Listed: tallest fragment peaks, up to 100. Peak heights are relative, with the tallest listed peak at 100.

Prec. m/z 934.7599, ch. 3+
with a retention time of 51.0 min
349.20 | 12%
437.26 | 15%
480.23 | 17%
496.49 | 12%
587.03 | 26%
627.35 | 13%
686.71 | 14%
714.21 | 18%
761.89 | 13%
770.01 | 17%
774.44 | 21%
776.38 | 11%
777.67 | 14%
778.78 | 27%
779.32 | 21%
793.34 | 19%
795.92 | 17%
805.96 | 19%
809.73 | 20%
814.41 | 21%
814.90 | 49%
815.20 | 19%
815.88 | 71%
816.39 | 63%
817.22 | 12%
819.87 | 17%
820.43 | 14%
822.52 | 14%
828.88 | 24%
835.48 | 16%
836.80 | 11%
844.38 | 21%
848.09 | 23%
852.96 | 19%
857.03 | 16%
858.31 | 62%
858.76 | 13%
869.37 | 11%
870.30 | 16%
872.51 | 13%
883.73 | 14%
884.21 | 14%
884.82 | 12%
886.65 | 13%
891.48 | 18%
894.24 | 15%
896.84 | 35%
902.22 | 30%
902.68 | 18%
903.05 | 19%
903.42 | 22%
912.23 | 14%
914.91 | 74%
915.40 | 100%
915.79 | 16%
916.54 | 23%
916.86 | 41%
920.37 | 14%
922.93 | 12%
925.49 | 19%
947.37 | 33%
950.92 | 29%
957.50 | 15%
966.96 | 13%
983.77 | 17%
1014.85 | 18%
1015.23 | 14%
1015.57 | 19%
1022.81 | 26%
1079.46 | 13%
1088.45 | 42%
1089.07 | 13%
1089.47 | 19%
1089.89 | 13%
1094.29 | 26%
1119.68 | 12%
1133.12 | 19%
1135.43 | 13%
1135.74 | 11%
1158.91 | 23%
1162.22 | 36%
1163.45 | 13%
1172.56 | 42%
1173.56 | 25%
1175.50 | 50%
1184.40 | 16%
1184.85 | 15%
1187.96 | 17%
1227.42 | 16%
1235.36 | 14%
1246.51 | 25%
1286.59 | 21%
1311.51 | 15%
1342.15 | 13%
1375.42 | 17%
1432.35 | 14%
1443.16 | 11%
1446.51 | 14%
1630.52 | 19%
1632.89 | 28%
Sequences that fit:
1) VQHAPPEMGPQPSAEASWQFFMSDK, 99%
Formula: C125H180N32O38S2; Calculated monoisotopic mass: 2801.2578 Da; Precursor mass error: +0.0 ppm; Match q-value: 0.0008; Protein match: S-arrestin (Sag, P20443); Organism: Mus musculus; Order not shown by the fragments: V1-P5, P6-G9, P10-Q11, P12-S13, S23-K25
Peak identities:
m/z 349.20: y3 +SDK
m/z 480.23: y4 +M
m/z 627.35: y5 +F
m/z 774.44: y6 +F
m/z 1088.45: y8 +WQ
m/z 1175.50: y9 +S
m/z 1246.51: y10 +A
m/z 1375.42: y11 +E
m/z 1446.51: y12 +A
m/z 815.88: y14^2+ +PS
m/z 1135.43: y20^2+
m/z 947.37: b9
m/z 1172.56: b11 +PQ
m/z 714.21: b14^2+ +PSA
m/z 778.78: b15^2+ +E
m/z 814.41: b16^2+ +A
m/z 858.31: b17^2+ +S
m/z 950.92: b18^2+ +W
m/z 1014.85: b19^2+ +Q
m/z 1162.22: b21^2+ +FF
m/z 1227.42: b22^2+ +M
m/z 770.01: b15-H2O^2+
m/z 1079.46: b20-H2O^2+
m/z 1173.56: b11 isotope

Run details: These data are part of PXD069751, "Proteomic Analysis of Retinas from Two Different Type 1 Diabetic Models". Source species: Mus musculus. Experimental condition: material: retina. The digest was prepared with trypsin. MS instrument: Orbitrap Eclipse | fragmentation: CID. Expect fragment mass errors of up to 0.5 m/z.